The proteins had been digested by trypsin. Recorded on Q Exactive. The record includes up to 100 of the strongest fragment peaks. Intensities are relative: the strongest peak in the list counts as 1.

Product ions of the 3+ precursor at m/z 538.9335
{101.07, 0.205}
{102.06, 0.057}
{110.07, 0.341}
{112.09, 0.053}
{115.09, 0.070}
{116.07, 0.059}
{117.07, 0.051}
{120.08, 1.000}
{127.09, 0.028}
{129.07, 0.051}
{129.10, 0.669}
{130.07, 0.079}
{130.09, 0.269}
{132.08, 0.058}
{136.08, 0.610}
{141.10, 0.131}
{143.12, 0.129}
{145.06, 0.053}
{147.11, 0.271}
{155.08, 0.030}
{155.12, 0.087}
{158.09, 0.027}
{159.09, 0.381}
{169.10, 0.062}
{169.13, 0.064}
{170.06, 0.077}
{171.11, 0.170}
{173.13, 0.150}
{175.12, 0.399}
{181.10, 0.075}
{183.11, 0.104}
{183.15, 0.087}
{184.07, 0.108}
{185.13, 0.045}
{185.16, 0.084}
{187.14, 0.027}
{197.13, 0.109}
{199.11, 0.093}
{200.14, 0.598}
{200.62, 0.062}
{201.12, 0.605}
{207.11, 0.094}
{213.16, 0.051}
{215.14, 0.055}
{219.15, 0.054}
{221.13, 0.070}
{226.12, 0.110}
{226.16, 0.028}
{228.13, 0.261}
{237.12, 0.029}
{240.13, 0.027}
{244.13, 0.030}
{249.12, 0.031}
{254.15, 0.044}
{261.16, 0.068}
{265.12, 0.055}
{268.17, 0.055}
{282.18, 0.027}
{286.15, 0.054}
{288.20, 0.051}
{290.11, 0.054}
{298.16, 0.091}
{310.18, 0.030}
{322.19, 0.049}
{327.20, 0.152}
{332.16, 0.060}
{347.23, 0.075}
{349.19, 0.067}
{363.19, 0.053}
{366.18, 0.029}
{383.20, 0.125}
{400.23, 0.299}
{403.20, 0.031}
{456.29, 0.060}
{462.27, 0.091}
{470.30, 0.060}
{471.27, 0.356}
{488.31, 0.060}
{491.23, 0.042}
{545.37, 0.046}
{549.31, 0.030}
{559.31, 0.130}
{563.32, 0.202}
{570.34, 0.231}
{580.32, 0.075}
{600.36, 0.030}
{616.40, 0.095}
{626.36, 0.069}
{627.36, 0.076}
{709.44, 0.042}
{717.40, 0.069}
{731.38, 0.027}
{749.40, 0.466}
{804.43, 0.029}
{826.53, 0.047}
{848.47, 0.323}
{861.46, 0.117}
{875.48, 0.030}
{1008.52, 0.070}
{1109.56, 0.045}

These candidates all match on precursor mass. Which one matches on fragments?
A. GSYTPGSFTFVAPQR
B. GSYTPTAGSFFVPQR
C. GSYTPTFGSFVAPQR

The answer is C. Ion matches (b and y): 8 for A, 6 for B and 11 for C.

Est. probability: 0.99
Fragment annotation:
101.07  imm. Q
112.09  imm. R-NH3
117.07  a2
120.08  imm. F
136.08  imm. Y
145.06  b2
158.09  y1-NH3
175.12  y1
200.62  y3++
268.17  int VAP
286.15  y2-NH3
290.11  b3-H2O
383.20  y3-NH3
400.23  y3
403.20  int PTFG
471.27  y4
570.34  y5
717.40  y6
804.43  y7
861.46  y8
1008.52  y9
1109.56  y10